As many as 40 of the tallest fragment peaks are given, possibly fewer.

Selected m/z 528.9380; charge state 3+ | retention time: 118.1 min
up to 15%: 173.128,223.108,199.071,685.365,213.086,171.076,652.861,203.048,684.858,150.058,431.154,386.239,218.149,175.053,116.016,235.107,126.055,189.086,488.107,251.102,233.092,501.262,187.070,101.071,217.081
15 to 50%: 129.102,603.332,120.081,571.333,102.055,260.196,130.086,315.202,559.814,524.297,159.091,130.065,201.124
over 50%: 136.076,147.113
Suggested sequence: ESYSALM[+15.9949]RELELK
ID confidence: near certain
Modified residues: oxidation on M7 | Molecular formula: C68H113N17O24S | Precursor mass error: +3.6 ppm | Species: Homo sapiens | Neutral mass: 1583.792 Da
Labelled peaks:
- 136.08: immonium Y
- 147.11: y1
- 129.10: y1-H2O
- 603.33: y10++
- 571.33: y10-CH4SO++
- 102.06: a1
- 260.20: y2
- 130.09: y1-NH3
- 559.81: y9++
- 524.30: y8++
- 223.11: int SY-CO
- 199.07: b2-H2O
- 685.37: y11++ 13C
- 652.86: y11-CH4SO++
- 684.86: y11++
- 189.09: a2
- 251.10: int SY
- 233.09: int SY-H2O
- 217.08: b2

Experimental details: The material is from Homo sapiens. Sample conditions: material: colorectal tissue, microdissected cells (FFPE); clinical group: adenoma. For digestion, trypsin was used. Acquired with HCD fragmentation.